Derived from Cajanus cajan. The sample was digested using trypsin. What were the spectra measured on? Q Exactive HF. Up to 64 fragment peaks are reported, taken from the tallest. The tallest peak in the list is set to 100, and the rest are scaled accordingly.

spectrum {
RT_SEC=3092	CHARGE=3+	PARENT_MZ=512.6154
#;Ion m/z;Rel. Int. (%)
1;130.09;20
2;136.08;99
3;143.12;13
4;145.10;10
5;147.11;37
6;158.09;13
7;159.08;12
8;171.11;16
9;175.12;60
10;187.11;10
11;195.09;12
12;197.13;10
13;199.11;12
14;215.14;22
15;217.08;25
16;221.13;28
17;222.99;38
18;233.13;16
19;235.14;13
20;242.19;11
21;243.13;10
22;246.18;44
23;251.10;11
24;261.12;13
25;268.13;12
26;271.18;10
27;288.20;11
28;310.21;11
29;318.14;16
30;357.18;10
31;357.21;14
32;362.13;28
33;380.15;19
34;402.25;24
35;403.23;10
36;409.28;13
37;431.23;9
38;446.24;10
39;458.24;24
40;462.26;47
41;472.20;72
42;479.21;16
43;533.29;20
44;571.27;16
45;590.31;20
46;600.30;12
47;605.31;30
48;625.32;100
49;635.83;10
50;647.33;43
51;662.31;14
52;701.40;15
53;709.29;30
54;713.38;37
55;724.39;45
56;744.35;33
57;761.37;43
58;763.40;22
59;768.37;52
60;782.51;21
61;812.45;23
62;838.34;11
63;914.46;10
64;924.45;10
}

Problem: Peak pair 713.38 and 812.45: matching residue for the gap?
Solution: The peaks are 99.07 apart, matching valine (V) with residue mass 99.07.

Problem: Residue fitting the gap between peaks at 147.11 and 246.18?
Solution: Taking the difference yields 99.07, in agreement with valine (V), residue mass 99.07.

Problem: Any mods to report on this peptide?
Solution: No, nothing to report.

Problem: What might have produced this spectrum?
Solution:
1. LKPTSADVVYSEVK (confidence 99%)

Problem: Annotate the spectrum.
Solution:
mz,ion
130.09,y1-NH3
136.08,Y immonium
147.11,y1
242.19,b2
246.18,y2
357.18,internal PTSA
357.21,y3-H2O
362.13,internal YSE-H2O
380.15,internal YSE
462.26,y4
472.20,internal PTSAD
479.21,internal VYSE
571.27,internal PTSADV
625.32,y5
713.38,b7
724.39,y6
812.45,b8
Likely interfering peptide: TDKPYGINGGMNLR [z=3] - y1 175.12, b2 217.08, y2 288.20, y3 402.25, y4 533.29, y5 590.31, y6 647.33, b6 662.31, y7 761.37